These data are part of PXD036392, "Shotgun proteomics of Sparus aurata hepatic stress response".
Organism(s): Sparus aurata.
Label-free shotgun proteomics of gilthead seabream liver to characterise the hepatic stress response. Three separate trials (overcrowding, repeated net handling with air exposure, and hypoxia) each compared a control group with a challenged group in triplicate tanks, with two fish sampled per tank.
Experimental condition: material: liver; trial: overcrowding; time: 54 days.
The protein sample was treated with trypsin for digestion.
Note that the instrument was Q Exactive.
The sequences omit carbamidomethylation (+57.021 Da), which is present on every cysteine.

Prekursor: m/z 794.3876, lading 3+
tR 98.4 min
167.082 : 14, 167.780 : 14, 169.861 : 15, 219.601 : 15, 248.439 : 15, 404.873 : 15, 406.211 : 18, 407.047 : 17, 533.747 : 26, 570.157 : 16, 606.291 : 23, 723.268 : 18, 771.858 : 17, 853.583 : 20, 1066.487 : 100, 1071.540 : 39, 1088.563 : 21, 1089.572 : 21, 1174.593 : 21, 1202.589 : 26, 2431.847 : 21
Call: AERGEVTLSQMIP[Oxidation]AFEAECVK
Estimated probability: 90%
Competing matches: none
PTMs: oxidation on P13; Formula: C101H165N27O35S2; Explained intensity: 52%; Bond coverage: 5 of 20; Order taken from the database: A1-Q10, P13-E16, A17-E18, C19-K21
Fragment matches:
167.082 : 14 = n/a, 167.780 : 14 = n/a, 169.861 : 15 = n/a, 219.601 : 15 = n/a, 248.439 : 15 = n/a, 404.873 : 15 = n/a, 406.211 : 18 = y3, 407.047 : 17 = n/a, 533.747 : 26 = y9²⁺, 570.157 : 16 = n/a, 606.291 : 23 = y5, 723.268 : 18 = n/a, 771.858 : 17 = n/a, 853.583 : 20 = n/a, 1066.487 : 100 = y9, 1071.540 : 39 = b10, 1088.563 : 21 = n/a, 1089.572 : 21 = n/a, 1174.593 : 21 = a11, 1202.589 : 26 = b11, 2431.847 : 21 = n/a